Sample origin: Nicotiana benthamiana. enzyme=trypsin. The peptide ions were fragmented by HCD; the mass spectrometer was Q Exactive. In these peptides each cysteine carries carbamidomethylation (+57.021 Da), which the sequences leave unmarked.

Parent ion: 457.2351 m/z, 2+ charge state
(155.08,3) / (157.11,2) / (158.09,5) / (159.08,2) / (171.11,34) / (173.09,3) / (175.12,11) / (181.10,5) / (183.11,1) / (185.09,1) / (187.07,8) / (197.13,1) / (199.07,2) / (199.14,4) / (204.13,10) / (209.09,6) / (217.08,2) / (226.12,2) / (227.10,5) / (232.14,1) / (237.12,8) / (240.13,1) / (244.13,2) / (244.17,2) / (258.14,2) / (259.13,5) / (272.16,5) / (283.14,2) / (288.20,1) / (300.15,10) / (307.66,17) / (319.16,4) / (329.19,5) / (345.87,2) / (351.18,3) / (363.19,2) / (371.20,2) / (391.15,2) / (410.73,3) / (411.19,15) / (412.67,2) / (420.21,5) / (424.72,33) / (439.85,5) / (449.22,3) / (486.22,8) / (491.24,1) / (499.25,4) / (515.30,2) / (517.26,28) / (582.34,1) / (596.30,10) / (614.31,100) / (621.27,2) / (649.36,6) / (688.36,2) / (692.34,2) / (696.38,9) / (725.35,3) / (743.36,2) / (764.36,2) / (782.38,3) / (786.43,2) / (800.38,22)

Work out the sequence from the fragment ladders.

Precursor: m/z 457.2351; charge: 2+; neutral mass: 912.456 Da.

y ladder, read from the C-terminal end, beginning with water plus a proton (19.018):
y2 204.13: +185.11 = possibly G + K
y3 319.16: +115.03 = D
y4 420.21: +101.05 = T
y5 517.26: +97.05 = P
y6 614.31: +97.05 = P
y7 743.36: +129.05 = E
y8 800.38: +57.02 = G
Delta (MH+ - last y): 113.08 = L/I

b series from the N-terminal end, starting value H+ (1.007):
b2 171.11: +170.10 = possibly A + V, or G + L/I
b3 300.15: +129.04 = E

From these steps alone: LGEPPTD(185.11 Da). L stands for leucine or isoleucine, which have the same mass.

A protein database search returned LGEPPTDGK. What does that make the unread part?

GK weighs 185.116, for the gap of 185.11.
The peptide's calculated mass is 912.455 Da.

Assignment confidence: secure
Fragment matches:
- int GE-CO, 159.08
- b(2)+, 171.11
- int GE, 187.07
- int TD-H2O, 199.07
- y(2)+, 204.13
- int EP-H2O, 209.09
- int TD, 217.08
- int EP, 227.10
- y(5)++, 259.13
- a(3)+, 272.16
- b(3)+, 300.15
- y(6)++, 307.66
- y(3)+, 319.16
- int PPTD, 411.19
- y(4)+, 420.21
- y(5)-H2O+, 499.25
- y(5)+, 517.26
- y(6)-H2O+, 596.30
- y(6)+, 614.31
- y(7)-H2O+, 725.35
- y(7)+, 743.36
- y(8)+, 800.38